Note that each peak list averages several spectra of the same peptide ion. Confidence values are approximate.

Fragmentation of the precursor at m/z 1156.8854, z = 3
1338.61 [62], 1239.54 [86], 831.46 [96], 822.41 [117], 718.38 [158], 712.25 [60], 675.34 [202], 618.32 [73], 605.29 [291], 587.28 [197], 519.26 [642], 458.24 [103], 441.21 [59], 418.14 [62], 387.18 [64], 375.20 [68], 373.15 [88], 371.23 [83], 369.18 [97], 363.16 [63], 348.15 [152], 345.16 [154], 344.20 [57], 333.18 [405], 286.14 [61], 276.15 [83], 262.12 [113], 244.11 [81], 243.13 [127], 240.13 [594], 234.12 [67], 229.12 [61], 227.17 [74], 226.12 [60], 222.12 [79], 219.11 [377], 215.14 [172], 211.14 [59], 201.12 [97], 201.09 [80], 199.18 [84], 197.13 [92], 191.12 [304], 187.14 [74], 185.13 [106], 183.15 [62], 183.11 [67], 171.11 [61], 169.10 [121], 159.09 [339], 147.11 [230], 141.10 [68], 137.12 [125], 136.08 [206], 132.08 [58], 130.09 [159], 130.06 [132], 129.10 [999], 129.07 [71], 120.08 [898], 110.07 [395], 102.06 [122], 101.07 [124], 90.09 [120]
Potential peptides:
  FAEKELLNFTLLSDEDHQVC[Carbamidomethyl]EQFGVWGEK (99%)
Formula: C156H230N38O50S
Calculated mass: 3467.6344 Da
Matched intensity: 79%
Bond coverage: 14 of 28
Protein: Peroxiredoxin Bcp (bcp, P0AE52)
Taxon: Escherichia coli
Stretches of unproven order: F1-A2, K4-E5, N8-Q18, C20-Q22
Fragment annotation: 129.10 y1-H2O, 120.08 imm(F), 519.26 y4, 333.18 y3, 110.07 imm(H), 219.11 b2, 159.09 imm(W), 191.12 a2, 605.29 b5, 147.11 y1, 675.34 y6, 587.28 b5-H2O, 215.14 internal-TL, 130.09 y1-NH3, 718.38 b6, 345.16 internal-NFT-H2O, 348.15 b3, 243.13 internal-EL, 101.07 imm(Q), 102.06 imm(E), 822.41 y7, 262.12 internal-NF, 458.24 b4-H2O, 369.18 internal-EKE-H2O, 201.12 internal-LS, 831.46 b7, 197.13 internal-TL-H2O, 373.15 internal-WGE, 1239.54 y10, 199.18 internal-LL-CO, 371.23 internal-KEL, 276.15 y2, 244.11 internal-WG, 201.09 internal-AE, 227.17 internal-LL, 187.14 internal-TL-CO, 618.32 y5, 375.20 internal-LNF, 183.11 internal-LS-H2O, 234.12 internal-NF-CO, 387.18 internal-EKE, 363.16 internal-NFT, 1338.61 y11, 418.14 internal-C[Carbamidomethyl]EQ

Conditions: The material is from Escherichia coli. The data were collected using HCD fragmentation.